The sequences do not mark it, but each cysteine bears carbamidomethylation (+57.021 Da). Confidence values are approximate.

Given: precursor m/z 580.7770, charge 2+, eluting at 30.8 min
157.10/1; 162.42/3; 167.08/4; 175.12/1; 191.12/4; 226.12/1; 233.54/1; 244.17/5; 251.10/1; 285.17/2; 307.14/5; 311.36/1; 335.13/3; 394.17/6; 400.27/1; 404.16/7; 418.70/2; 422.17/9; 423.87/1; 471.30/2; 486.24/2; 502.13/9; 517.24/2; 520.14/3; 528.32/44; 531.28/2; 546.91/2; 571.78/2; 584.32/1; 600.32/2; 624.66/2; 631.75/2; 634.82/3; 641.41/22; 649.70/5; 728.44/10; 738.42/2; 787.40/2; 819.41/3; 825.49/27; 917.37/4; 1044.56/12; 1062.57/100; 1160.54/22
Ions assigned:
244.17  y2
285.17  internal GAR
335.13  b4-H3PO4
422.17  b5-H3PO4
471.30  y4
502.13  b5-H2O
520.14  b5
528.32  y5
571.78  precursor-H2O(2+)
641.41  y6
728.44  y7
819.41  b9-H3PO4
825.49  y8
1160.54  precursor
Suggested sequence: (pyro)-QGS(ph)PSLGARPK
Conf.: confident
Runners-up: none
Modifications: cyclisation to pyroglutamate on the N-terminus and phosphorylation on S3
Chemical formula: C46H78N15O18P
Calculated monoisotopic mass: 1159.5387 Da
Precursor error: +0.7 ppm
Matched intensity: 47%
Bonds covered: 6 of 10
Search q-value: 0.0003
Neutral mass: 1159.539 Da

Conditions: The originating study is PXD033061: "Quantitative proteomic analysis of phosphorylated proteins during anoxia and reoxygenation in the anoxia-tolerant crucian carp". This one is from Carassius carassius. Sample conditions: material: brain; extract: phosphopeptides (TiO2 enrichment). Protease: trypsin. Measurements were performed with Q Exactive as the instrument.